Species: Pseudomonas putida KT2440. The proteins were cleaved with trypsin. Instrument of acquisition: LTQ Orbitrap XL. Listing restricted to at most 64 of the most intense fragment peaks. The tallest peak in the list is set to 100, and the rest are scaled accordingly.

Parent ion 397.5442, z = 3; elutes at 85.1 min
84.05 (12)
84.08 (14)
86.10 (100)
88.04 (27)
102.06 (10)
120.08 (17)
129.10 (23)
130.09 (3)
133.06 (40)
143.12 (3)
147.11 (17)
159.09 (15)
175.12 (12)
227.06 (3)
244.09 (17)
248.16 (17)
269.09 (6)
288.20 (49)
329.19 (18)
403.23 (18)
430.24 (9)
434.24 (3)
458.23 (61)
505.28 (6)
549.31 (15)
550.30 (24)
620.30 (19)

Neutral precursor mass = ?
1189.611 Da, i.e. (m/z − 1.00728) × 3.

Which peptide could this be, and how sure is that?
1. RTAELDAWTK, secure, 99%

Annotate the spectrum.
- 86.10: imm L/I
- 458.23: b4
- 88.04: imm D
- 129.10: y1-H2O
- 620.30: y5
- 329.19: b3
- 248.16: y2
- 147.11: y1
- 159.09: imm W
- 84.08: imm K-NH3
- 84.05: imm E-H2O
- 102.06: imm E
- 430.24: a4
- 505.28: y4
- 434.24: y3
- 130.09: y1-NH3

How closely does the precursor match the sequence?
The calculated m/z equals 397.5437; accordingly, the error equals +1.4 ppm.

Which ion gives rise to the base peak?
At m/z 86.10: imm L/I, corresponding to the immonium ion of leucine or isoleucine.

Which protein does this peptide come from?
2-ketoaldonate reductase / hydroxypyruvate/glyoxylate reductase (ghrB, Q88NF1), residues 117 to 126.